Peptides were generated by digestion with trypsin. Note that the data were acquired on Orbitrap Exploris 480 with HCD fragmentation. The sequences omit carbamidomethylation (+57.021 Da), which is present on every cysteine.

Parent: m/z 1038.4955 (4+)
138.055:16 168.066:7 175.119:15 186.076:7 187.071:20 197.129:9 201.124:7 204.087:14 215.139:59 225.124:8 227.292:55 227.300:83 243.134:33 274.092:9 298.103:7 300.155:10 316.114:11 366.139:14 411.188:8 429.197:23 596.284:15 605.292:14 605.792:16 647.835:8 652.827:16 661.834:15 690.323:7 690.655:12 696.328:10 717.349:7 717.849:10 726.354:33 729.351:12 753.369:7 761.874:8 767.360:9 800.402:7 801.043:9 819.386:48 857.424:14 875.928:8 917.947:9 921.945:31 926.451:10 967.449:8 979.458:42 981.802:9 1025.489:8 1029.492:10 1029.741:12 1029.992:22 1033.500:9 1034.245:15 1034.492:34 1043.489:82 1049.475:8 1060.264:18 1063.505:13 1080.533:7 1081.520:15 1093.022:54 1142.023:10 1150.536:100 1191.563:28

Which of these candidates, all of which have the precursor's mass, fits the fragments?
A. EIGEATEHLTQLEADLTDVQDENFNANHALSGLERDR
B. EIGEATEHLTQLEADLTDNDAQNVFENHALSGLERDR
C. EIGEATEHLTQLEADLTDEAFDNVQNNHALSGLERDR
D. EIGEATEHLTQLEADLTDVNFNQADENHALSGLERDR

A, i.e. EIGEATEHLTQLEADLTDVQDENFNANHALSGLERDR.

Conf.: secure
Fragment annotation:
mz,ion
175.119,y1
800.402,y14++
857.424,y15++
921.945,y16++
979.458,y17++
1043.489,y18++
1093.022,y19++
1150.536,y20++
767.360,y20+++
801.043,y21+++
243.134,b2
300.155,b3
429.197,b4
1081.520,b10
605.292,b11++
661.834,b12++
726.354,b13++
761.874,b14++
819.386,b15++
875.928,b16++
926.451,b17++
1033.500,b19++
1034.492,y18-H2O++
1142.023,y20-NH3++
225.124,b2-H2O
411.188,b4-H2O
1063.505,b10-H2O
1191.563,b11-H2O
596.284,b11-H2O++
652.827,b12-H2O++
717.349,b13-H2O++
917.947,b17-NH3++
215.139,a2
1034.245,p-NH3++++
187.071,internal GE
201.124,internal LS
298.103,internal EAD-H2O
316.114,internal EAD
605.792,b11++ 13C
717.849,b13-H2O++ 13C